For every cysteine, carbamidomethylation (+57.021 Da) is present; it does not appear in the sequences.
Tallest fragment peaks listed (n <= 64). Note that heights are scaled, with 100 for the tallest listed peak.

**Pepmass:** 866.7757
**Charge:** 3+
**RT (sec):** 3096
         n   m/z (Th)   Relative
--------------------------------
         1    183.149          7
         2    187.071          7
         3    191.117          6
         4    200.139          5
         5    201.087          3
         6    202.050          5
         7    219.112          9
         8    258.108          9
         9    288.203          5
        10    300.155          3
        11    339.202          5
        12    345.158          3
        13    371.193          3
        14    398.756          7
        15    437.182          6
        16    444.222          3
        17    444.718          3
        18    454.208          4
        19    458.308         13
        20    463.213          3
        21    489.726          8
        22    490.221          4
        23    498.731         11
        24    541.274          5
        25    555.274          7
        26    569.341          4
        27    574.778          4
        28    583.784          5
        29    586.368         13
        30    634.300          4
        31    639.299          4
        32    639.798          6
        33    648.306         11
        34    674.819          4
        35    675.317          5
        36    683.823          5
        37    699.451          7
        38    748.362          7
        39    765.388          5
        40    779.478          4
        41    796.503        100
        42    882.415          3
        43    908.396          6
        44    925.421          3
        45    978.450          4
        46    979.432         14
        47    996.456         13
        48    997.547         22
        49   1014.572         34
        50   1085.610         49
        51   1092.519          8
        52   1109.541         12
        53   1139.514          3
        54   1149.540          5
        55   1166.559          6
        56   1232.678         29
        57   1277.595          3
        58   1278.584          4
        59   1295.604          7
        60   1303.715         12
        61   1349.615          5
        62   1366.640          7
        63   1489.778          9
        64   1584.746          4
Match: QVEGHTICALGEAFAW(+31.99)PIQGLIR
Match probability: 90%
Lower-ranked matches: none in contention
Modified residues: dioxidation on W16; Calculated mass: 2597.3060 Da; Intensity explained: 95%; Bond coverage: 14 of 22; From protein: NADH dehydrogenase [ubiquinone] flavoprotein 1, mitochondrial (CTHT_0040970, G0SA46); Measured neutral mass: 2597.305 Da; Order not shown by the fragments: Q1-I7, G20-L21, I22-R23
Peaks accounted for: 187.071: int EG, 191.117: int AF-28, 200.139: a2, 201.087: int EA, 219.112: int AF, 258.108: int GEA, 288.203: y2, 300.155: int LGE, 339.202: int PIQ, 345.158: int ICA, 371.193: int ALGE, 398.756: y7^2+, 437.182: int FAW(+31.99), 454.208: b8-18^2+, 458.308: y4, 463.213: b8^2+, 489.726: b9-18^2+, 490.221: b9-17^2+, 498.731: b9^2+, 555.274: b10^2+, 569.341: y5-17, 574.778: b11-18^2+, 583.784: b11^2+, 586.368: y5, 634.300: b6-18, 639.299: b12-18^2+, 639.798: b12-17^2+, 648.306: b12^2+, 674.819: b13-18^2+, 675.317: b13-17^2+, 683.823: b13^2+, 699.451: y6, 748.362: b7-17, 765.388: b7, 779.478: y7-17, 796.503: y7, 908.396: b8-17, 925.421: b8, 978.450: b9-18, 979.432: b9-17, 996.456: b9, 997.547: y8-17, 1014.572: y8, 1085.610: y9, 1092.519: b10-17, 1109.541: b10, 1149.540: b11-17, 1166.559: b11, 1232.678: y10, 1277.595: b12-18, 1278.584: b12-17, 1295.604: b12, 1303.715: y11, 1349.615: b13-17, 1366.640: b13, 1489.778: y13, 1584.746: b15

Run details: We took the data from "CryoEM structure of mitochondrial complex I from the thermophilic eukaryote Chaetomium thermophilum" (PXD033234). Sampled organism(s): Thermochaetoides thermophila. Mitochondrial complex I was purified from the thermophilic fungus Chaetomium thermophilum for a cryo-EM structure study. A single proteomic run checks the protein composition of the purified complex. Experimental condition: material: purified mitochondrial complex I. The digest was prepared with trypsin. Mass spectrometer Orbitrap Fusion Lumos, fragmentation HCD.